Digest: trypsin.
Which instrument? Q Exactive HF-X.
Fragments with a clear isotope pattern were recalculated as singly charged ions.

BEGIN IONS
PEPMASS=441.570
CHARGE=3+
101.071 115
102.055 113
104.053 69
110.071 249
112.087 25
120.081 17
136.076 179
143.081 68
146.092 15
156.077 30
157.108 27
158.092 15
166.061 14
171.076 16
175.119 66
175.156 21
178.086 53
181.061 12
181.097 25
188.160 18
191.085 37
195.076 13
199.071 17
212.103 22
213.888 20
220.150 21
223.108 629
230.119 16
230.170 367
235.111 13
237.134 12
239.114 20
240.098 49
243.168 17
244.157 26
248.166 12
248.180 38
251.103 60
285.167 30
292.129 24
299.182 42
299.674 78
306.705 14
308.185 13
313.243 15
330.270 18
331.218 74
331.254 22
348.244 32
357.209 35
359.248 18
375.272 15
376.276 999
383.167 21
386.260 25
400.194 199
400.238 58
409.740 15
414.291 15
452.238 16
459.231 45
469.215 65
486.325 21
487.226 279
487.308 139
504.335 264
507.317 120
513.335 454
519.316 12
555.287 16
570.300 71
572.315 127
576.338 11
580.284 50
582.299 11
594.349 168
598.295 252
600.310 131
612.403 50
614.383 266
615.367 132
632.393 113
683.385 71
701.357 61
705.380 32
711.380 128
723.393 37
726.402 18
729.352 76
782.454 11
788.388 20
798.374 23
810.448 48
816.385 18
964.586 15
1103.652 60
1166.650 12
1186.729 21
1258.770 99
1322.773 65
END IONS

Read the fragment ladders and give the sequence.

The precursor's neutral mass is 1321.688 Da, given m/z 441.570 and charge 3+.

y ions, from the C-terminus, starting at water plus a proton (19.018):
y1 376.276: +357.258 = K(+229.16)
y2 507.317: +131.041 = M
y3 594.349: +87.032 = S
y4 723.393: +129.044 = E
Last y ion to whole peptide (MH+): 599.30 = an unread stretch

The b series is read from the N-terminus and starts from a proton (1.007):
b2 285.167: +284.160 = a gap that could be Q + R
b3 400.194: +115.027 = D
b4 487.226: +87.032 = S
b5 600.310: +113.084 = L/I
b6 729.352: +129.042 = E
b7 816.385: +87.033 = S
Delta (MH+ - H2O - last b): 488.30 = a gap that could be K(+229.16) + M

These singly charged ions give only part of the sequence: [284.160 Da]DSLESMK[+229.1629]. L stands for leucine or isoleucine, which have the same mass.

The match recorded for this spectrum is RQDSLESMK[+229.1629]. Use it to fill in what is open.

284.160 = RQ (calculated 284.160)
Its calculated mass is 1321.686 Da, and the precursor gives 1321.688.

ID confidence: confident, 99%
Fragment assignments: y1 (376.28); y2 (507.32); y3 (594.35); y4 (723.39); b2 (285.17); b3 (400.19); b4 (487.23); b5 (600.31); b6 (729.35); b7 (816.39); y1-17 (359.25); y3-18 (576.34); y4-18 (705.38); y5-18^2+ (409.74); b3-17 (383.17); b4-18 (469.22); b4-18^2+ (235.11); b5-18 (582.30); b7-18 (798.37); a4 (459.23); a5 (572.32); a6 (701.36); a7 (788.39); immonium Q (101.07); immonium E (102.06); immonium M (104.05); immonium R-17 (112.09); cleaved tag (230.17)